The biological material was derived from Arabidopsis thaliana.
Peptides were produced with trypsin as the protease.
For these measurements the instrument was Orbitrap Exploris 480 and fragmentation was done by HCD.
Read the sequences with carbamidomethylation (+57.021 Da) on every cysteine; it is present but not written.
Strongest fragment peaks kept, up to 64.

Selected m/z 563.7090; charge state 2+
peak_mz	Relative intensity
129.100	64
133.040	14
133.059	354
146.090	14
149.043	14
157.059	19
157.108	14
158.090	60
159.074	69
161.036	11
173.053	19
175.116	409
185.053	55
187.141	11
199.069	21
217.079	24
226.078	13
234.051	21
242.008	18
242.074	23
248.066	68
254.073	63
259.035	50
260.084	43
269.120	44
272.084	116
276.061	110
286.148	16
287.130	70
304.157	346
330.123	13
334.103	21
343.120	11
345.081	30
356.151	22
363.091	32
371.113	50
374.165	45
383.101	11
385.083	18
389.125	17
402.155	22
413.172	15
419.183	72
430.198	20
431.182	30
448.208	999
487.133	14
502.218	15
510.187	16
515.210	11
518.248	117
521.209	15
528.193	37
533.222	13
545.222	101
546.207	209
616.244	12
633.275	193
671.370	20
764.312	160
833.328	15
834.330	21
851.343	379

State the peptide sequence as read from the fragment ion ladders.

The neutral mass is 1125.403 Da for the 2+ precursor at m/z 563.7090.

y series read C-terminus first; origin at water plus a proton (19.018):
y1 175.116: +156.098 = R
y2 304.157: +129.041 = E
y3 419.183: +115.026 = D
y4 518.248: +99.065 = V
y5 633.275: +115.027 = D
y6 764.312: +131.037 = M
y7 851.343: +87.031 = S
Delta mass, final y ion to intact peptide (MH+): 275.07 = maybe C(+57.02) + D; order not shown

Series: b; read from: N-terminus; start: a proton (1.007):
b2 276.061: +275.054 = maybe C(+57.02) + D; order not shown
b3 363.091: +87.030 = S

Sequence with mass gaps: (275.054 Da)SMDVDER.

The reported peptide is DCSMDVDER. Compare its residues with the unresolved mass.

DC[Carbamidomethyl] weighs 275.058, for the gap of 275.054.
The whole peptide comes to 1125.407 Da, against 1125.403 measured.

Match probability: 99%
What each peak is:
  133.040 immonium C(cam)
  157.108 y1-H2O
  158.090 y1-NH3
  175.116 y1
  248.066 a2
  276.061 b2
  286.148 y2-H2O
  287.130 y2-NH3
  304.157 y2
  330.123 internal-DVD
  334.103 internal-SMD
  345.081 b3-H2O
  363.091 b3
  402.155 y3-NH3
  419.183 y3
  518.248 y4
  616.244 y5-NH3
  633.275 y5
  764.312 y6
  833.328 y7-H2O
  851.343 y7